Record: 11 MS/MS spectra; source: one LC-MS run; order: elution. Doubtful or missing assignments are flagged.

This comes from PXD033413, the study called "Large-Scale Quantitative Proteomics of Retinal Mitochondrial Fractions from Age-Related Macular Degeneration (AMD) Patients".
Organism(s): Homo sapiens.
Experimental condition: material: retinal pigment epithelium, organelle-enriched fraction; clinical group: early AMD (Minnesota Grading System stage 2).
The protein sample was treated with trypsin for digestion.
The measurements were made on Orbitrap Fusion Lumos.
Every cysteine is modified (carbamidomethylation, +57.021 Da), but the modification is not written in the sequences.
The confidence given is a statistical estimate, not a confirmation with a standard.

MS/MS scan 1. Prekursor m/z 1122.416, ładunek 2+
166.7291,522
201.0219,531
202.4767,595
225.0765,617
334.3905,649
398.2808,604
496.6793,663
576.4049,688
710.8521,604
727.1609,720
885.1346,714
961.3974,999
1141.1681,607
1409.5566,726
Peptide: SCNNQCACNSSPCEQQSGR
Est. probability: 60%
Ion assignments: y8 961.3974, y12 1409.5566

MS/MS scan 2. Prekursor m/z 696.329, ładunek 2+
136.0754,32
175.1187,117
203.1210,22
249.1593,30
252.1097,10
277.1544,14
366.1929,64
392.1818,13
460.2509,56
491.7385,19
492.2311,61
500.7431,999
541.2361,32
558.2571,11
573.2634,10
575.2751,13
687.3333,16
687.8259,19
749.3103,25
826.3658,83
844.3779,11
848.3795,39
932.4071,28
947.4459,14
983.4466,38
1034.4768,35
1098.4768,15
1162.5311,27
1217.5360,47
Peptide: YLDPGDRDVADR
Est. probability: 99%
Ion assignments: immonium Y 136.0754, y1 175.1187, a2 249.1593, b2 277.1544, y6^2+ 366.1929, b3 392.1818, y4 460.2509, y9-H2O^2+ 491.7385, y9-NH3^2+ 492.2311, y9^2+ 500.7431, PGDRD internal 541.2361, y10^2+ 558.2571, y5 575.2751, b8 932.4071, y9-NH3 983.4466, y10-NH3 1098.4768, b11 1217.5360

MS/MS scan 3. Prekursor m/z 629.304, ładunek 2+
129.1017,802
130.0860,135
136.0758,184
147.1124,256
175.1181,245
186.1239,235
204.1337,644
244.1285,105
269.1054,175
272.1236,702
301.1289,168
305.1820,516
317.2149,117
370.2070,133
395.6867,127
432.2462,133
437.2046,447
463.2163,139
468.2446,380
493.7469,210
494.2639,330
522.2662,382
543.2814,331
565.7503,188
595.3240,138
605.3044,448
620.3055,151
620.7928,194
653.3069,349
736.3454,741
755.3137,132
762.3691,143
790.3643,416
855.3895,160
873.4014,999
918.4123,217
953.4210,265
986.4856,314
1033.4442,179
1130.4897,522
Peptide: GDVLHMHYTGK
Est. probability: 99%
Ion assignments: y1-H2O 129.1017, y1-NH3 130.0860, immonium Y 136.0758, y1 147.1124, y2-H2O 186.1239, y2 204.1337, a3 244.1285, HM internal 269.1054, b3 272.1236, HY internal 301.1289, y3 305.1820, b7^2+ 395.6867, y7^2+ 437.2046, y4 468.2446, y8^2+ 493.7469, b5 522.2662, y9^2+ 543.2814, y5 605.3044, parent-H2O^2+ 620.3055, parent-NH3^2+ 620.7928, b6 653.3069, y6 736.3454, a7 762.3691, b7 790.3643, y7-H2O 855.3895, y7 873.4014, b8 953.4210, y8 986.4856

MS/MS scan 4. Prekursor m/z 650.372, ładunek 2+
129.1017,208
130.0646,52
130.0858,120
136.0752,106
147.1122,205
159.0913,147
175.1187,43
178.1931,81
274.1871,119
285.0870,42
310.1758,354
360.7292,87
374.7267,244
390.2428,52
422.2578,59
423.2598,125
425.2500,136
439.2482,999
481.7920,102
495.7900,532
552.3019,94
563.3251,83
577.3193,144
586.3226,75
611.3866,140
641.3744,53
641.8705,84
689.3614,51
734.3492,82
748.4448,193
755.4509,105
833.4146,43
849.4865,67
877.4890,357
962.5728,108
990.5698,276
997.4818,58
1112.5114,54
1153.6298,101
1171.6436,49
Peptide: LREVLHELYK
Est. probability: 99%
Ion assignments: y1-H2O 129.1017, y1-NH3 130.0858, immonium Y 136.0752, y1 147.1122, y2 310.1758, b6^2+ 374.7267, y3 423.2598, b7^2+ 439.2482, b8^2+ 495.7900, y4 552.3019, b9^2+ 577.3193, b5 611.3866, parent-H2O^2+ 641.3744, parent-H2O^2+ 13C 641.8705, y5 689.3614, b6 748.4448, b7 877.4890, a8 962.5728, b8 990.5698, b9 1153.6298

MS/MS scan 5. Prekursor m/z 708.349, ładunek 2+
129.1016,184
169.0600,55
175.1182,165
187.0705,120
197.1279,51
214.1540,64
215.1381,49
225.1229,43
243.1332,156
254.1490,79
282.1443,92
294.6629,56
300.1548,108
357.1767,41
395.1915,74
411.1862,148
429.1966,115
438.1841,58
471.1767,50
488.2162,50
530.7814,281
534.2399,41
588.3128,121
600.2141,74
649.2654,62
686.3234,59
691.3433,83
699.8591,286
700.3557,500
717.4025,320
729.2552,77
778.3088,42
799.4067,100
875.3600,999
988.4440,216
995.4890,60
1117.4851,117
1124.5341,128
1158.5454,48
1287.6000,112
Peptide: KYEYDPNFAIR
Est. probability: 90%
Ion assignments: y1 175.1182, y6 717.4025, y8 995.4890, y9 1124.5341, y10 1287.6000

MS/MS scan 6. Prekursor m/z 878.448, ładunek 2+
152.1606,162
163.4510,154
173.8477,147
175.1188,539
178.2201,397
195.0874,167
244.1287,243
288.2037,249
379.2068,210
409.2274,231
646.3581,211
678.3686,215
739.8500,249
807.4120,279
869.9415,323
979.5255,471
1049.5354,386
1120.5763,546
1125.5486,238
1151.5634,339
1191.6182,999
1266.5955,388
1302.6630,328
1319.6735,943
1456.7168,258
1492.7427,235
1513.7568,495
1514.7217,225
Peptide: NKGHQAAEIEWLGFR
Est. probability: 99%
Ion assignments: y1 175.1188, GH internal 195.0874, y3 379.2068, y5 678.3686, y6 807.4120, parent-NH3^2+ 869.9415, y8 1049.5354, y9 1120.5763, y10 1191.6182, y11-NH3 1302.6630, y11 1319.6735, y12 1456.7168, y13 1513.7568

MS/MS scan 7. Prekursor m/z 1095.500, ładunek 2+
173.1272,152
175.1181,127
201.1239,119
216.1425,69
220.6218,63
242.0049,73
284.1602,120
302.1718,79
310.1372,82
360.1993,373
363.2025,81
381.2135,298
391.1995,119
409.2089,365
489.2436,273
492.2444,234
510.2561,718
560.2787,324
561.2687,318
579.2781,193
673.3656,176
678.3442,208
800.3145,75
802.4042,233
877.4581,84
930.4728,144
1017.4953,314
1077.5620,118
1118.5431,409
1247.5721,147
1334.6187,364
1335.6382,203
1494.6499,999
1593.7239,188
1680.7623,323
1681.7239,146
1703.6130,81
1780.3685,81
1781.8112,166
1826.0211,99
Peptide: (pyro)-QPTVTSVCSETSQELAEGQR
Est. probability: 99%
Ion assignments: TV-CO internal 173.1272, y1 175.1181, TV internal 201.1239, TVT-H2O internal 284.1602, TVT internal 302.1718, b3 310.1372, y3 360.1993, a4 381.2135, b4-H2O 391.1995, b4 409.2089, y4 489.2436, b5-H2O 492.2444, b5 510.2561, y5 560.2787, b6-H2O 579.2781, y6 673.3656, b7-H2O 678.3442, y7 802.4042, y8 930.4728, y9 1017.4953, y10 1118.5431, y11 1247.5721, y12 1334.6187, y13 1494.6499, y14 1593.7239, y15 1680.7623, y16 1781.8112

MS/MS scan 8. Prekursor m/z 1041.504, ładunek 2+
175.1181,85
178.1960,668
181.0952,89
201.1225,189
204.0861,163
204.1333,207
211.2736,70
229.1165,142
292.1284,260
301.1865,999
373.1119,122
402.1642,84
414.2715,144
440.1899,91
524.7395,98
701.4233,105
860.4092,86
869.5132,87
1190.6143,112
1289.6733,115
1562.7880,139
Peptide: EVYQGSEVECTVSSLLPGK
Est. probability: 90%
Ion assignments: a2 201.1225, y2 204.1333, b2 229.1165, YQ internal 292.1284, y3 301.1865, QGSE internal 402.1642, y4 414.2715, y7 701.4233, y11 1190.6143, y12 1289.6733, y15 1562.7880

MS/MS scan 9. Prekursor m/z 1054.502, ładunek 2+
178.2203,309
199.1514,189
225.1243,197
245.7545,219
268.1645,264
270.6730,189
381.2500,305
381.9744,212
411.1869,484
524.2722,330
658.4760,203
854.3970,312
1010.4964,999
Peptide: (pyro)-QIEGLDQSMLPQYCTTIK
Est. probability: 90%
Ion assignments: b2 225.1243, b4 411.1869, b5 524.2722, b8 854.3970, y8 1010.4964

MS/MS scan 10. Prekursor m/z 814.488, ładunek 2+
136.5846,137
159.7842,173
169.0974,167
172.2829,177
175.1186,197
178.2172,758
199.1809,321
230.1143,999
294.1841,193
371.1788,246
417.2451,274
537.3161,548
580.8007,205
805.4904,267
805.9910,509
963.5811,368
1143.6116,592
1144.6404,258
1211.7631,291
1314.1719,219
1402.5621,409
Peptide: RTLLLSLLATEIER
Est. probability: 60%
Ion assignments: y1 175.1186, y3 417.2451, parent-H2O^2+ 805.4904, parent-NH3^2+ 805.9910, y10 1144.6404

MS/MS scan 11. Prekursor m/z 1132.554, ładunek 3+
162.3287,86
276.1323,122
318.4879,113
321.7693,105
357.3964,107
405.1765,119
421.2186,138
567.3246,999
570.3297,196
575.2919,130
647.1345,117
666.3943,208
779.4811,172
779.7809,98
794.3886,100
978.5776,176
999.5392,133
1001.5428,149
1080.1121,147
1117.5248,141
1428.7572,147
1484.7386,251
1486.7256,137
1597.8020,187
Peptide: LGFQEFYIQGGDWGSLICTNMAQLVPSHVK
Est. probability: 60%
Ion assignments: FQE internal 405.1765, VPSH internal 421.2186, y5 567.3246, b5 575.2919, y6 666.3943, y7 779.4811, y9 978.5776, y13 1484.7386, y14 1597.8020